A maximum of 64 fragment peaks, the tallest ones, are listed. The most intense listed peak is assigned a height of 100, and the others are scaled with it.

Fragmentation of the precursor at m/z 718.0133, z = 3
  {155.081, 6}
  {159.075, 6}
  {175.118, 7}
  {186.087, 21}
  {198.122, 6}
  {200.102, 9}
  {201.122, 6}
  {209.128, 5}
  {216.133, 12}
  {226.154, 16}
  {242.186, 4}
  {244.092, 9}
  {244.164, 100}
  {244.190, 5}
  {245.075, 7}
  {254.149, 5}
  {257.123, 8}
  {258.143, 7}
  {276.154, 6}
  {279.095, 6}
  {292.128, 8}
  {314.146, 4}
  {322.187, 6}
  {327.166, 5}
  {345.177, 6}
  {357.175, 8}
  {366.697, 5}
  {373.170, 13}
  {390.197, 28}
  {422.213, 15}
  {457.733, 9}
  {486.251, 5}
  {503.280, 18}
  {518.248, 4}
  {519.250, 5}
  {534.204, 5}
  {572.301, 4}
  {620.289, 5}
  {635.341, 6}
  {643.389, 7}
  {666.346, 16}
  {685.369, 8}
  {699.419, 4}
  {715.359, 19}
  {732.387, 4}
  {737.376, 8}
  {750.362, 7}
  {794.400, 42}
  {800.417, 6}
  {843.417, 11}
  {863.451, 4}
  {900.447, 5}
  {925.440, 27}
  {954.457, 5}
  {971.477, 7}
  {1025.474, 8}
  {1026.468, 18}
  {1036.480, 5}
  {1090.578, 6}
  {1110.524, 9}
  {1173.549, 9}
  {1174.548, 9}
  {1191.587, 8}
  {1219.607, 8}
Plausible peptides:
1) GTLKDEAQAGAGQMGAYLNEK, probability 99%
Mods: none
Molecular formula: C90H146N26O33S
Theoretical neutral mass: 2151.0266 Da
Matched intensity: 66%
Backbone bonds with an ion: 14 of 20
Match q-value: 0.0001
Protein match: Light-independent protochlorophyllide reductase subunit B-like C-terminal domain-containing protein (NITMOv2_0340, A0A0K2G743)
Species: Nitrospira moscoviensis
Observed mass: 2151.018 Da
Stretches of unproven order: G1-T2, L3-D5, E6-A7, G12-Q13, E20-K21
Annotated peaks:
b2 159.075
internal GQ 186.087
internal AQ 200.102
internal LK 242.186
internal NE 244.092
a3 244.164
internal DE 245.075
b3-18 254.149
internal QAG 257.123
b5^2 258.143
y2 276.154
internal GAY 292.128
internal GAGQ 314.146
internal LNE 357.175
y3-17 373.170
y3 390.197
b8^2 422.213
b9^2 457.733
internal LKDE 486.251
y4 503.280
y9-18^2 518.248
y5 666.346
b7 715.359
y6 737.376
y7 794.400
b8 843.417
y8 925.440
b10-17 954.457
b10 971.477
y9-17 1036.480
y10 1110.524
Looks chimeric with: SKENLLDYLDPK, charge 2, m/z 717.87; its peaks: b2 216.133, b3 345.177, b5 572.301, y5 635.341, y6 750.362, b7 800.417, y7 863.451, y9 1090.578, b10 1191.587

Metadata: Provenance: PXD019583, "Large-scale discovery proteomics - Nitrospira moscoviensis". The sample under study is from Nitrospira moscoviensis. Sample details: run type: fraction series; strain: M-1; genome: NZ_CP011801.1; material: cells; medium: NOB mineral salts medium with nitrite; setting: membrane bioreactor, steady state; extract: soluble protein fraction, high pH reversed-phase fractionated; fraction: high pH fraction 4. Proteins were digested with trypsin. The peptides were measured on Q Exactive.